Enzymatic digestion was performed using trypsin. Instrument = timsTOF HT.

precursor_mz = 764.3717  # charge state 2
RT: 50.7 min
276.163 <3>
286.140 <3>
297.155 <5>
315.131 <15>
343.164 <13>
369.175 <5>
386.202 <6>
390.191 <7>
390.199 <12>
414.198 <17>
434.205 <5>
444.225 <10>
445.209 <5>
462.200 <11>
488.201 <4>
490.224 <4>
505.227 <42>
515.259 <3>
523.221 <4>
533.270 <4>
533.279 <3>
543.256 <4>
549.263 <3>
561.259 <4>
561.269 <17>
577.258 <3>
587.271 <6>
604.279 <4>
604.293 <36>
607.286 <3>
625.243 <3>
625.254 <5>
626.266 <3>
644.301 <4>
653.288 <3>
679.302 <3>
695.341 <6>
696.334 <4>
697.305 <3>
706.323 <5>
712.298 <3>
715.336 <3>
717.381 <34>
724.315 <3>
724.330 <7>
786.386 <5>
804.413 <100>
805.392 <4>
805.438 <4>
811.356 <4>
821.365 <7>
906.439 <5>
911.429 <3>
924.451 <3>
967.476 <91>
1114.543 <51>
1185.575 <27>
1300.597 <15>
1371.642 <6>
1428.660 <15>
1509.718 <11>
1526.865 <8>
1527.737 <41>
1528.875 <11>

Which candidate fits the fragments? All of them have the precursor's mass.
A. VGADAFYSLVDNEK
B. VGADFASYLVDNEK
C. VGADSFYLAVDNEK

Result: A, VGADAFYSLVDNEK. b and y ions matched in the spectrum: 17 for A, 14 for B and 10 for C.

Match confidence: 99%
Ions assigned: 315.131 -> internal-GADA, 343.164 -> b_4, 386.202 -> a_5, 390.199 -> y_3, 414.198 -> b_5, 488.201 -> y_4-17, 505.227 -> y_4, 533.270 -> a_6, 543.256 -> b_6-18, 549.263 -> y_9-17(2+), 561.269 -> b_6, 587.271 -> y_5-17, 604.293 -> y_5, 696.334 -> a_7, 706.323 -> b_7-18, 717.381 -> y_6, 724.330 -> b_7, 786.386 -> y_7-18, 804.413 -> y_7, 811.356 -> b_8, 906.439 -> b_9-18, 924.451 -> b_9, 967.476 -> y_8, 1114.543 -> y_9, 1185.575 -> y_10, 1300.597 -> y_11, 1371.642 -> y_12, 1428.660 -> y_13, 1527.737 -> prec